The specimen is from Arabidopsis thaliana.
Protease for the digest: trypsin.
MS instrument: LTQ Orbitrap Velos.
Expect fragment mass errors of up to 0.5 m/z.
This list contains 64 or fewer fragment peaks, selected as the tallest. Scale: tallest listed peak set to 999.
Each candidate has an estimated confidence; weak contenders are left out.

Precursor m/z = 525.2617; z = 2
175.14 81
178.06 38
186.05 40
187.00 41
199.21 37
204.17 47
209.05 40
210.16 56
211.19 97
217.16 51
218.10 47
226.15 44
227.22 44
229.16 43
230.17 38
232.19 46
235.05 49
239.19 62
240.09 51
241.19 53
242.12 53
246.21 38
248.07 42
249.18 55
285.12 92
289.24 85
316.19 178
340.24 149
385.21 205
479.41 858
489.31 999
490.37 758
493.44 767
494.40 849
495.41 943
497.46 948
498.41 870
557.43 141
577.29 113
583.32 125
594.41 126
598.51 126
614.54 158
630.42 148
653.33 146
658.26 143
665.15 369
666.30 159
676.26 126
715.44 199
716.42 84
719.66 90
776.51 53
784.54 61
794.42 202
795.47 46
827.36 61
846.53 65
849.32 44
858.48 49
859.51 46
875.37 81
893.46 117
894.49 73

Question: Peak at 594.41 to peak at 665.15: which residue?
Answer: The observed gap, 70.74, agrees with the residue mass of alanine (A), 71.04.

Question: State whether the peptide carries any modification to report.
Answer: Yes, carbamidomethylation on C8.

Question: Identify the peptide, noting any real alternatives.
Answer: RVEATTGC(+57.02)R, 99%

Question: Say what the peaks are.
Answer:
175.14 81 y1
178.06 38 n/a
186.05 40 n/a
187.00 41 n/a
199.21 37 n/a
204.17 47 n/a
209.05 40 n/a
210.16 56 n/a
211.19 97 n/a
217.16 51 n/a
218.10 47 n/a
226.15 44 n/a
227.22 44 n/a
229.16 43 n/a
230.17 38 n/a
232.19 46 n/a
235.05 49 n/a
239.19 62 b2-NH3
240.09 51 n/a
241.19 53 n/a
242.12 53 n/a
246.21 38 n/a
248.07 42 n/a
249.18 55 n/a
285.12 92 n/a
289.24 85 n/a
316.19 178 n/a
340.24 149 n/a
385.21 205 b3
479.41 858 n/a
489.31 999 n/a
490.37 758 n/a
493.44 767 y4
494.40 849 n/a
495.41 943 n/a
497.46 948 n/a
498.41 870 n/a
557.43 141 b5
577.29 113 y5-NH3
583.32 125 n/a
594.41 126 y5
598.51 126 n/a
614.54 158 n/a
630.42 148 a6
653.33 146 n/a
658.26 143 b6
665.15 369 y6
666.30 159 y6 isotope
676.26 126 n/a
715.44 199 b7
716.42 84 b7 isotope
719.66 90 n/a
776.51 53 y7-H2O
784.54 61 n/a
794.42 202 y7
795.47 46 y7 isotope
827.36 61 n/a
846.53 65 n/a
849.32 44 n/a
858.48 49 b8-NH3
859.51 46 n/a
875.37 81 b8
893.46 117 y8
894.49 73 y8 isotope